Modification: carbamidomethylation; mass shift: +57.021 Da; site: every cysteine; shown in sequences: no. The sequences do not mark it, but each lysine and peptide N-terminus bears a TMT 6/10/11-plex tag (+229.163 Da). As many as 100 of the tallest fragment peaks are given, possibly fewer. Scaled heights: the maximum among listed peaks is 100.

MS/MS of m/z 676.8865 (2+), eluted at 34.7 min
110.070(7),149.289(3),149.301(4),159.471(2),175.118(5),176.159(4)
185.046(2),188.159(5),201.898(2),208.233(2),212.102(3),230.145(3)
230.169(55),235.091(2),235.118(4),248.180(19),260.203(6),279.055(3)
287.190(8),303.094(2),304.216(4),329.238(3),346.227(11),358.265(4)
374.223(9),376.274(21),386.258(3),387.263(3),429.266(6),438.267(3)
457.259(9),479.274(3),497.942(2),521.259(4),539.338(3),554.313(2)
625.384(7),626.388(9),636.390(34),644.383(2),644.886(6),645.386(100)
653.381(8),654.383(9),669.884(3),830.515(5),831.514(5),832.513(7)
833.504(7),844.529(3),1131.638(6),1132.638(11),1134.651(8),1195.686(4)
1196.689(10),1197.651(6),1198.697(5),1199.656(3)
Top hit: GSM[+15.9949]PVPYK [very high]
Formula: C56[13C]8H103N11[15N]2O16S | Monoisotopic mass: 1351.7576 Da | Precursor error: +0.7 ppm | Matched intensity: 37% | Measured neutral mass: 1351.758 Da | Stretches of unproven order: P4-V5
Ions assigned:
230.169  whole tag
636.390  y3
376.274  y1
346.227  a2
374.223  b2
457.259  b3-64
653.381  b5-64
287.190  b1
832.513  y5
644.886  precursor-64(2+)
521.259  b3
358.265  y1-18
539.338  y2
554.313  b4-64

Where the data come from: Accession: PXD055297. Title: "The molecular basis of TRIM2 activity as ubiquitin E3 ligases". Species in the dataset: Homo sapiens and Mus musculus. Conditions of this sample: method: TMT isobaric labelling, high pH reversed-phase fractionation, nanoLC-MS/MS DDA; fraction: fraction 3. Enzyme used for proteolysis: trypsin. Fragmentation type: HCD.